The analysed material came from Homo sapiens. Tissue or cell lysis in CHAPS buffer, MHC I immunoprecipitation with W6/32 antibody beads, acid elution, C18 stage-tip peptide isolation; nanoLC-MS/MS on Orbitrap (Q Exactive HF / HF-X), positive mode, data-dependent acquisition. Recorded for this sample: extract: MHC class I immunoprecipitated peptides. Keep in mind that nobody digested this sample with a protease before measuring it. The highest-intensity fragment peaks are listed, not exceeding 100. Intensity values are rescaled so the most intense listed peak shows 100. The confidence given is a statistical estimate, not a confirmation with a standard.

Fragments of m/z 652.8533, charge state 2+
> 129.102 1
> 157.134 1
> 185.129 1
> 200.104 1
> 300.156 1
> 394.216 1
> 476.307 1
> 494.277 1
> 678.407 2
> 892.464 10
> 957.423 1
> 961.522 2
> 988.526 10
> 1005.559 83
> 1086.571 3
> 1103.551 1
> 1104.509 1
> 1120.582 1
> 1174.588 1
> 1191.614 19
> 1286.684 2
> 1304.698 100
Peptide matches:
- LADPTERFRSL: secure, 99%
Modified residues: none; Chemical formula: C57H93N17O18; Calculated mass: 1303.6884 Da; Backbone bonds with an ion: 5 of 10; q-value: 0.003; Measured neutral mass: 1303.692 Da; Stretches of unproven order: P4-E6, R7-R9, S10-L11
What each peak is: precursor (1304.70), y8 (1005.56), y10 (1191.61), y8-NH3 (988.53), b9 (1086.57), y5 (678.41), a2 (157.13), y9-NH3 (1103.55), y9 (1120.58), y8-H2O²⁺ (494.28), b2 (185.13), y10-NH3 (1174.59), b3 (300.16)